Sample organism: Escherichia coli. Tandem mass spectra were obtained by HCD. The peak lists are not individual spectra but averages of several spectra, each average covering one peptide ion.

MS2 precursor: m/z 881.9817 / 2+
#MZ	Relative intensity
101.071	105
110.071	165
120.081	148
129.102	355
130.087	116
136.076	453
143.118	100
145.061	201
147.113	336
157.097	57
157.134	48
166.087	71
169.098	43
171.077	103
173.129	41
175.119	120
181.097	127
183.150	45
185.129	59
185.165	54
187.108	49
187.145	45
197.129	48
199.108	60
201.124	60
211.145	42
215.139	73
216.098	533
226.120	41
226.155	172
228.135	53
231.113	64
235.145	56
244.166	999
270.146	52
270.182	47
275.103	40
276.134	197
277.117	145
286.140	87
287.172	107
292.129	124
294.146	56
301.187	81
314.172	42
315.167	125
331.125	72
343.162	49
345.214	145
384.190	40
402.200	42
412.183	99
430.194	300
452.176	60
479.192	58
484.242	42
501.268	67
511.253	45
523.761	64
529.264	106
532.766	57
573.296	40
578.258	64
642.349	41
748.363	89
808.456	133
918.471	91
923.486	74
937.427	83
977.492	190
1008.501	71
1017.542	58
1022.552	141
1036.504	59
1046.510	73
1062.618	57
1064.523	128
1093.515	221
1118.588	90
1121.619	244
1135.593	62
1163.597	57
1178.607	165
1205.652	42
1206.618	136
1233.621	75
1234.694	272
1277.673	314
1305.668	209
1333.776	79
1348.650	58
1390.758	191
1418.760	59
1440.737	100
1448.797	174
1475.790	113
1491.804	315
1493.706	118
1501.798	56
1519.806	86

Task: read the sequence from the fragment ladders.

Since the precursor at m/z 881.9817 has charge 2+, its neutral mass is 1761.949 Da.

Reading from the C-terminal end, the y series starts at water plus a proton (19.018):
y1 147.113: +128.095 = K
y2 244.166: +97.053 = P
y3 345.214: +101.048 = T
y(n) 923.486: +578.272 = a gap of unknown composition
y(n) 1022.552: +99.066 = V
y(n) 1121.619: +99.067 = V
y(n) 1234.694: +113.075 = L/I
y(n) 1333.776: +99.082 = V
y(n) 1448.797: +115.021 = D
From: last y ion; to: whole peptide (MH+); difference: 314.16 = a gap that may be K + W (this step gives no order)

b ladder (N-terminus first), start = proton (1.007):
b2 145.061: +144.054 = a gap that may be G + S (this step gives no order)
b3 216.098: +71.037 = A
b4 315.167: +99.069 = V
b5 430.194: +115.027 = D
b6 529.264: +99.070 = V
b7 642.349: +113.085 = L/I
b(n) 977.492: +335.143 = a gap of unknown composition
b(n) 1064.523: +87.031 = S
b(n) 1163.597: +99.074 = V
b(n) 1305.668: +142.071 = a mass that would fit A + A
b(n) 1418.760: +113.092 = L/I
b(n) 1519.806: +101.046 = T
From: last b ion; to: whole peptide (MH+ - H2O); difference: 225.14 = a gap that may be K + P (this step gives no order)

b 977.492 plus y 923.486 differs from the neutral mass plus two protons by 137.01 = D(+21.98)

From these steps alone: [144.054 Da]AVDVLVVD(na)SV[142.071 Da]LTPK. L stands for leucine or isoleucine, which have the same mass.

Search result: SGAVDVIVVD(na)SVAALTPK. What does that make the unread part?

144.054: SG, 144.053 by calculation
142.071: AA, 142.074 by calculation
Peptide mass: 1761.949 Da (calculated).

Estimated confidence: 99%
Peak annotations: 129.10 (y1-H2O); 130.09 (y1-NH3); 145.06 (b2); 147.11 (y1); 157.13 (int. AL-CO); 169.10 (int. SV-H2O); 181.10 (int. TP-H2O); 185.13 (int. AL); 187.11 (int. SV); 187.15 (int. LT-CO); 197.13 (int. LT-H2O); 199.11 (int. TP); 215.14 (int. LT); 216.10 (b3); 226.16 (y2-H2O); 228.14 (int. GAV); 244.17 (y2); 286.14 (int. AVD); 287.17 (a4); 314.17 (int. VDV); 315.17 (b4); 343.16 (int. GAVD); 345.21 (y3); 402.20 (a5); 412.18 (b5-H2O); 430.19 (b5); 501.27 (a6); 511.25 (b6-H2O); 529.26 (b6); 642.35 (b7); 923.49 (y9); 977.49 (b10); 1022.55 (y10); 1046.51 (b11-H2O); 1064.52 (b11); 1121.62 (y11); 1135.59 (a12); 1163.60 (b12); 1234.69 (y12); 1277.67 (a14); 1305.67 (b14); 1333.78 (y13); 1390.76 (a15); 1418.76 (b15); 1448.80 (y14); 1491.80 (a16); 1501.80 (b16-H2O); 1519.81 (b16)